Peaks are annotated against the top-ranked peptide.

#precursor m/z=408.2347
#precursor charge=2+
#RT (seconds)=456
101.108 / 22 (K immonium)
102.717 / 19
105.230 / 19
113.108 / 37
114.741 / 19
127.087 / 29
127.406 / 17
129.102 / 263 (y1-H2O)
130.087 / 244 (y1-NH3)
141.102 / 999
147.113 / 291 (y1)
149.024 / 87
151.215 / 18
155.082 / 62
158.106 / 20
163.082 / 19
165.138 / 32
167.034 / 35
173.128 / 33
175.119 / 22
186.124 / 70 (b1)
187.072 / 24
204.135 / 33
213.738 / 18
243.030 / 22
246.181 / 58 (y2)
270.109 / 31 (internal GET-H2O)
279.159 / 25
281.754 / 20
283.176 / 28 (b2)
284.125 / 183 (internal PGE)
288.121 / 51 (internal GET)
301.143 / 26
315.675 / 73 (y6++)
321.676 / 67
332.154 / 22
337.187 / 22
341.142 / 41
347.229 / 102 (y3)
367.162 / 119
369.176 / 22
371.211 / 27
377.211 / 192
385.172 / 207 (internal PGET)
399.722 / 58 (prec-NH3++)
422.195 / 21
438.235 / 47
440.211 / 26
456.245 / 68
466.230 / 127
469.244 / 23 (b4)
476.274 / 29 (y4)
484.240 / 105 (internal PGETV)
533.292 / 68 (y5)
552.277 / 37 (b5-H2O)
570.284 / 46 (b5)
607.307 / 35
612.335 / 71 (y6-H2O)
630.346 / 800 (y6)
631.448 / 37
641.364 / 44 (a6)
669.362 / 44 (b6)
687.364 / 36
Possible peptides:
1. [Carbamidomethyl]-KPGETVK, probability 60%
2. K[Carbamidomethyl]PGETVK, probability 30%
The doubt is over which residue is modified.
Observed mass: 814.455 Da

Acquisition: Digestion enzyme: trypsin. Peptides were fragmented with HCD and the spectra were recorded on Q Exactive HF.